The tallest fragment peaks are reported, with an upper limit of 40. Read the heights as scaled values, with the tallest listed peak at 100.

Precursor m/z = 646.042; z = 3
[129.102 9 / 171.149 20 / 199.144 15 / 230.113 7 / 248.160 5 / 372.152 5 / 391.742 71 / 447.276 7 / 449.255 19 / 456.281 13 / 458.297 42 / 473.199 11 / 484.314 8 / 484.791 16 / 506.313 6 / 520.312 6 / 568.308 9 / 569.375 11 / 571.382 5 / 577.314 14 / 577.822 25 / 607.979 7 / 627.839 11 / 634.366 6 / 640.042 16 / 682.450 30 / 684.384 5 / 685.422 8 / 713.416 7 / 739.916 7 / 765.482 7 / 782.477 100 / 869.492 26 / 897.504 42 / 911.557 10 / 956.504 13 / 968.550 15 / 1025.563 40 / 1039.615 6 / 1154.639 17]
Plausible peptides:
#1 VVKELLTQGADPNLPLTK, firm
Peak assignments:
[129.102 9 "y1-H2O" / 171.149 20 "a2" / 199.144 15 "b2" / 230.113 7 "internal TQ" / 248.160 5 "y2" / 372.152 5 "internal QGAD" / 391.742 71 "y7++" / 447.276 7 "b8-H2O++" / 449.255 19 "y8++" / 456.281 13 "b4" / 458.297 42 "y4" / 473.199 11 "?" / 484.314 8 "internal KELL" / 484.791 16 "b9++" / 506.313 6 "?" / 520.312 6 "b10++" / 568.308 9 "y11-H2O++" / 569.375 11 "?" / 571.382 5 "y5" / 577.314 14 "y11++" / 577.822 25 "b11++" / 607.979 7 "?" / 627.839 11 "y12++" / 634.366 6 "?" / 640.042 16 "parent-H2O+++" / 682.450 30 "b6" / 684.384 5 "y13++" / 685.422 8 "y6" / 713.416 7 "?" / 739.916 7 "b14++" / 765.482 7 "b7-H2O" / 782.477 100 "y7" / 869.492 26 "y16++" / 897.504 42 "y8" / 911.557 10 "b8" / 956.504 13 "?" / 968.550 15 "y9" / 1025.563 40 "y10" / 1039.615 6 "b10" / 1154.639 17 "b11"]

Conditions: Sample conditions: run type: standard. Fragmentation was carried out by HCD. The peptides are synthetic standards.